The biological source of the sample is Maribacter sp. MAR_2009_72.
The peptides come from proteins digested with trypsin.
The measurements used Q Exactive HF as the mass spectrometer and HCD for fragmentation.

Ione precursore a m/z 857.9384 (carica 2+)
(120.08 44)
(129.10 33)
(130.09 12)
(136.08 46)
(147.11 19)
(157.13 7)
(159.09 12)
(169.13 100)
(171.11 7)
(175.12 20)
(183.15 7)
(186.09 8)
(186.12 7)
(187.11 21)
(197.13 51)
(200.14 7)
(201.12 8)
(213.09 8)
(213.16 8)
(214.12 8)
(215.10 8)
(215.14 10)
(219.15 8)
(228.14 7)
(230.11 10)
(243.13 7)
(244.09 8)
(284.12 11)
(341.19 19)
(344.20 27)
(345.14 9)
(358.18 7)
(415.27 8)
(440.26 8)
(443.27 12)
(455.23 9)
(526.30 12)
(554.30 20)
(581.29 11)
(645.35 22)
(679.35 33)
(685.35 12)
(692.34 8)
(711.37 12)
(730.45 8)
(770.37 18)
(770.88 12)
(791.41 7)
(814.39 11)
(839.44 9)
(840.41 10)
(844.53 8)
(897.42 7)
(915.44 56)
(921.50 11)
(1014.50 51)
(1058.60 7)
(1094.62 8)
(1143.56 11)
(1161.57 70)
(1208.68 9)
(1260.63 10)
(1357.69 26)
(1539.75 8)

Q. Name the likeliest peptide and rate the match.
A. [Gln->pyro-Glu]-QFVPVFVTENMVGHK (almost certain)

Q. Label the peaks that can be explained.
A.
ion	m/z
int. VP-CO	169.13
y10	1161.57
y8	915.44
int. VP	197.13
y9	1014.50
Imm-F	120.08
y1-H2O	129.10
y12++	679.35
int. FVP	344.20
y12	1357.69
b5	554.30
y3	341.19
y1	147.11
int. FVPV	443.27
y1-NH3	130.09
a5	526.30
y6	685.35
y10-H2O	1143.56
y7	814.39
y10++	581.29
y11	1260.63
b4	455.23
int. TEN	345.14
int. EN	244.09
int. VT	201.12
y4	440.26
y8-H2O	897.42
b3	358.18

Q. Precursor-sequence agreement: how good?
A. Calculated m/z: 857.9347; error: +4.3 ppm.

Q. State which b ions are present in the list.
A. b3, b4 and b5.

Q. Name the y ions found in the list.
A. y1, y3, y4, y6, y7, y8, y9, y10, y11 and y12.